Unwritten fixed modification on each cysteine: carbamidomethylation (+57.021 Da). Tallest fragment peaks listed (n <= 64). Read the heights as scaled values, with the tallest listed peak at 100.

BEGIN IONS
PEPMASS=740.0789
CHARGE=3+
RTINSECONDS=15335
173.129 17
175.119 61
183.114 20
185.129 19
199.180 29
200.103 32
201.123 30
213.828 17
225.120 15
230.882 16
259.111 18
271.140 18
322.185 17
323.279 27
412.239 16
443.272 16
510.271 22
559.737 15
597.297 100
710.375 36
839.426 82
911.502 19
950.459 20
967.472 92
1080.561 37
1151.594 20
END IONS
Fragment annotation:
173.129 → internal SL-CO
175.119 → y1
185.129 → internal LA
199.180 → a2
200.103 → internal AQ
201.123 → internal SL
271.140 → internal GNV
322.185 → y2
510.271 → y4
597.297 → y5
710.375 → y6
839.426 → y7
950.459 → y8-NH3
967.472 → y8
1080.561 → y9
1151.594 → y10
Proposed peptide: LLGNVVASLAQALQELSTSFR as its M+1 isotope, moderate, 65% or LLGN[+0.9840]VVASLAQALQELSTSFR, very weak, 15% or LLGNVVASLAQ[+0.9840]ALQELSTSFR, very weak, 5%
Source protein: Syntaxin-16 (STX16, O14662); Protein positions: 157-177

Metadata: Organism: Homo sapiens. Sample details: material: cell line; strain: JHOS2. Cleavage enzyme: trypsin. Fragmentation was done with HCD.